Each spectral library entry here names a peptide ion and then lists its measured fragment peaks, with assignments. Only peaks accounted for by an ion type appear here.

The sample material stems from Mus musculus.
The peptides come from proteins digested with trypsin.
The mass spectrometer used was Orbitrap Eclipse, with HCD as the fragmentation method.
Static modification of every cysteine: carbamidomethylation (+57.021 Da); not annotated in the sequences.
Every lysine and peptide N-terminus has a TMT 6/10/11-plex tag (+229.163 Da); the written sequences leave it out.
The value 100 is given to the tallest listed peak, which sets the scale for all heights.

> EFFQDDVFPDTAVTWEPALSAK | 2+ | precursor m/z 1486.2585
1011.461 100.0% b6
230.170 93.1% cleaved tag
359.213 79.3% b1
506.281 53.7% b2
815.518 39.4% y6
376.275 36.1% y1
331.218 32.3% a1
896.434 31.5% b5
534.344 29.1% y3
653.349 26.3% b3
478.286 22.8% a2
1110.530 20.0% b7
625.354 19.8% a3
447.312 19.1% y2
314.134 17.4% int. PDT
385.172 14.5% int. PDTA
781.407 13.9% b4
1257.597 13.9% b8
296.124 13.3% int. PDT-H2O
120.081 13.2% immonium F
213.087 13.0% int. PD
647.428 12.6% y4
169.097 9.9% int. PA
1082.534 8.2% a7
994.441 8.1% b6-NH3
753.413 8.0% a4
159.092 7.1% immonium W
288.134 7.1% int. TW
1229.602 6.2% a8
359.119 6.0% int. QDD
944.559 5.5% y7
484.240 5.3% int. PDTAV
260.139 5.0% int. TW-CO
926.549 4.7% y7-H2O
141.102 4.5% int. PA-CO
272.160 4.4% int. TAV
993.450 4.3% b6-H2O
718.465 3.9% y5
282.181 3.8% int. PAL
316.129 3.6% int. WE
244.092 3.5% int. QD
506.188 3.4% int. FQDD
254.150 3.2% int. TAV-H2O
201.123 3.0% int. VT
797.508 3.0% y6-H2O
369.213 3.0% int. PALS
173.092 2.9% int. TA
417.176 2.9% int. TWE
Confidence: 0.99

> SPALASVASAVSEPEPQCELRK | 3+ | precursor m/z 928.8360
230.170 100.0% cleaved tag
756.445 43.4% b6
598.376 39.3% b4
1385.740 37.2% y9
376.276 35.3% y1
485.292 34.5% b3
738.435 34.4% b6-H2O
1159.645 33.6% y7
669.413 33.3% b5
317.202 29.9% b1
580.326 23.5% y7^2+
289.207 18.0% a1
1142.619 16.6% y7-NH3
169.097 16.2% int. PA
855.513 12.5% b7
693.374 12.5% y9^2+
570.381 11.4% a4
1601.813 10.9% y11
926.550 10.6% b8
457.297 10.5% a3
282.181 10.1% int. PAL
226.118 9.8% int. PQ
240.134 9.6% int. ASV-H2O
353.218 7.9% int. PALA
1013.583 7.8% b9
917.507 7.7% y5-NH3
837.503 7.4% b7-H2O
645.461 6.9% y3
1368.713 6.8% y9-NH3
227.102 6.5% int. EP
258.145 6.1% int. ASV
199.108 6.0% int. EP-CO
141.102 5.9% int. PA-CO
159.076 5.9% int. AS
995.571 5.9% b9-H2O
187.107 5.8% int. SV
628.434 5.8% y3-NH3
515.192 5.2% int. EPQC
440.250 4.8% int. PALAS
1066.609 4.8% b10-H2O
Confidence: 0.99

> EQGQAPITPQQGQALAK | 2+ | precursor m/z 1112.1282
672.351 100.0% b4
230.170 99.7% cleaved tag
644.356 61.7% a4
743.388 58.5% b5
359.213 51.8% b1
544.292 37.9% b3
487.271 35.0% b2
376.276 33.5% y1
226.118 29.3% int. PQ
447.313 29.2% y2
331.218 29.2% a1
715.393 24.8% a5
560.396 16.0% y3
354.177 15.7% int. PQQ
631.434 15.4% y4
459.276 13.1% a2
314.146 12.5% int. QGQ
953.524 12.1% b7
183.149 11.6% int. PI-CO
816.513 11.4% y6
840.441 11.2% b6
1169.682 10.4% y9
312.192 9.9% int. PIT
186.087 9.8% int. QG
925.528 9.3% a7
257.124 8.5% int. QQ
211.144 8.5% int. PI
411.199 8.2% int. PQQG
1054.572 7.3% b8
294.181 6.6% int. PIT-H2O
610.294 6.3% int. PQQGQA
516.298 6.0% a3
539.257 5.6% int. PQQGQ
655.325 5.5% b4-NH3
726.361 5.4% b5-NH3
944.571 5.3% y7
198.124 4.9% int. PQ-CO
385.183 4.8% int. QGQA
927.545 4.8% y7-NH3
742.466 3.5% y5-NH3
Confidence: 0.99

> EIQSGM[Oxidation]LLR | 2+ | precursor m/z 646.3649
230.170 100.0% cleaved tag
614.367 51.6% precursor-CH4SO^2+
175.119 40.2% y1
359.213 33.8% b1
744.409 27.3% b5
827.446 26.5% b6-CH4SO
331.218 20.3% a1
472.297 20.1% b2
869.520 18.2% y8-CH4SO
600.356 17.0% b3
444.302 11.8% a2
940.531 10.4% b7-CH4SO
158.092 8.8% y1-NH3
687.388 8.3% b4
756.437 7.5% y7-CH4SO
271.177 7.4% y2-NH3
628.379 6.9% y6-CH4SO
401.287 6.3% y3
288.203 4.4% y2
659.393 4.3% a4
572.362 3.6% a3
Confidence: 0.99